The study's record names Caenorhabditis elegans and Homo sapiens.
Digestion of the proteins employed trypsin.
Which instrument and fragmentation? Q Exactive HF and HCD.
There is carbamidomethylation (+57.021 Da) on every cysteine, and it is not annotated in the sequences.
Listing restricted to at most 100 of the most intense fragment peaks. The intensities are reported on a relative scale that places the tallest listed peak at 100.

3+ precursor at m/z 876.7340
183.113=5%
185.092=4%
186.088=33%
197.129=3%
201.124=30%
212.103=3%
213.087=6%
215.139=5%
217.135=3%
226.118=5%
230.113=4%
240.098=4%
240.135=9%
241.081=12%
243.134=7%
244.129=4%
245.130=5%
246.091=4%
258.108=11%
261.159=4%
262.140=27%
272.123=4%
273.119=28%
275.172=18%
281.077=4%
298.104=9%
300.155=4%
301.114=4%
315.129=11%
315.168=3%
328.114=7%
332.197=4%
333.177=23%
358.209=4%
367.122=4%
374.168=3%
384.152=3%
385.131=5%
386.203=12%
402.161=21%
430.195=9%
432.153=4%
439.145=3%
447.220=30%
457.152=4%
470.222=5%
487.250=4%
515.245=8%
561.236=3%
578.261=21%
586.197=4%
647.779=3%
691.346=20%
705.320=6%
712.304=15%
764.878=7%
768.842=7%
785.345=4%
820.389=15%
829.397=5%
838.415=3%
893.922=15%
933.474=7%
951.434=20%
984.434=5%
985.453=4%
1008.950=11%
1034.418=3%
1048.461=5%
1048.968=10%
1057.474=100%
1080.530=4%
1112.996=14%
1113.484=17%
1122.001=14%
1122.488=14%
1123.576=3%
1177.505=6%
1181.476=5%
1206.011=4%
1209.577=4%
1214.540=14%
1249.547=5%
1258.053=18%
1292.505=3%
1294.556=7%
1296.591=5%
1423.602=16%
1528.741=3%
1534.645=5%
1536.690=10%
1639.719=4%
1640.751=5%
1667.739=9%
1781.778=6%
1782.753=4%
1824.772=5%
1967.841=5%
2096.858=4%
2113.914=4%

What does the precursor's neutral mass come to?
2627.180 Da, which is the difference m/z − 1.00728 multiplied by 3.

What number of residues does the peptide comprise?
22 residues.

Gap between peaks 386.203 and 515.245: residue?
Between the peaks lies a gap of 129.042, matching glutamate (E), for which the residue mass is 129.043.

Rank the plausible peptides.
ISGQEPDDEEYREFLELMNADK 99%

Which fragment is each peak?
1057.474: y17 2+
186.088: internal-GQ
447.220: y4
201.124: b2
273.119: internal-SGQ
262.140: y2
333.177: y3
578.261: y5
402.161: internal-SGQE
691.346: y6
951.434: y15 2+
1258.053: y21 2+
1113.484: y18-NH3 2+
820.389: y7
893.922: y14 2+
1214.540: y20 2+
1122.001: y18 2+
1112.996: y18-H2O 2+
386.203: b4
258.108: internal-QE
315.129: internal-GQE
1008.950: y16 2+
1048.968: y17-NH3 2+
430.195: y4-NH3
240.135: b3-H2O
515.245: b5
328.114: internal-PDD
764.878: y12 2+
933.474: y8
243.134: internal-LE
213.087: internal-PD
1177.505: y19-NH3 2+
1048.461: y17-H2O 2+
1249.547: y21-NH3 2+
245.130: internal-LM
215.139: internal-LE-CO
829.397: y13 2+
183.113: b2-H2O
1640.751: y13-NH3
246.091: internal-MN
244.129: y2-H2O
432.153: internal-MNAD
586.197: internal-PDDEE
240.098: internal-QE-H2O
487.250: a5
1080.530: y9
358.209: a4
1209.577: y10
1206.011: y20-NH3 2+
185.092: internal-PD-CO
261.159: internal-FL
301.114: internal-NAD
230.113: internal-QE-CO
1528.741: y12
315.168: y3-H2O
561.236: y5-NH3

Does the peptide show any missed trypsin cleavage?
Missed after R12; count 1.

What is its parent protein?
Ectopic P granules protein 3 (epg-3, Q9XWU8, Caenorhabditis elegans), residues 224 to 245.

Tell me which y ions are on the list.
y2, y3, y4, y5, y6, y7, y8, y9, y10, y12, y13, y14, y15, y16, y17, y18, y20 and y21.